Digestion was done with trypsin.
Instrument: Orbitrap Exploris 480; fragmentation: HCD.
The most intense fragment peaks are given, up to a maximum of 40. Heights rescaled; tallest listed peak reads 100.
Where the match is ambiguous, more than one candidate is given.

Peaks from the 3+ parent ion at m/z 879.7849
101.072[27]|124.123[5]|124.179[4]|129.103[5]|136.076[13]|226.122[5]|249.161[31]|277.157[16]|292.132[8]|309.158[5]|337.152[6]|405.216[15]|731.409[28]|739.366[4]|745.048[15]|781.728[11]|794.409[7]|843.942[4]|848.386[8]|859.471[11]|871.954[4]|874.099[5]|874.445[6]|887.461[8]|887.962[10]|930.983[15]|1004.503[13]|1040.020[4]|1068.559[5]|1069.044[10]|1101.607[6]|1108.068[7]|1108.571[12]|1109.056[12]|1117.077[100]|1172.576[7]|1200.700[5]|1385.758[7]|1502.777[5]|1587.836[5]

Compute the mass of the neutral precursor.
Neutral mass: 2636.333 Da; formula: (m/z − 1.00728) × 3.

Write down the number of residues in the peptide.
25 residues in total.

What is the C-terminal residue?
R, arginine.

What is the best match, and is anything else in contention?
IYQPGAFSSVSDGQVNKQPTASSIR
How sure: 0.99
Competing matches: -

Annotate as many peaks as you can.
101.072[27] Q immonium|124.123[5] unassigned|124.179[4] unassigned|129.103[5] unassigned|136.076[13] Y immonium|226.122[5] unassigned|249.161[31] a2|277.157[16] b2|292.132[8] int YQ|309.158[5] unassigned|337.152[6] unassigned|405.216[15] b3|731.409[28] y7|739.366[4] unassigned|745.048[15] y22³⁺|781.728[11] unassigned|794.409[7] y15²⁺|843.942[4] y16²⁺|848.386[8] unassigned|859.471[11] y8|871.954[4] unassigned|874.099[5] prec-NH3³⁺|874.445[6] unassigned|887.461[8] y17²⁺|887.962[10] y17²⁺ 13C|930.983[15] y18²⁺|1004.503[13] y19²⁺|1040.020[4] y20²⁺|1068.559[5] y21²⁺|1069.044[10] unassigned|1101.607[6] y10|1108.068[7] y22-H2O²⁺|1108.571[12] y22-NH3²⁺|1109.056[12] unassigned|1117.077[100] y22²⁺|1172.576[7] y23-NH3²⁺|1200.700[5] y11|1385.758[7] y13|1502.777[5] unassigned|1587.836[5] y15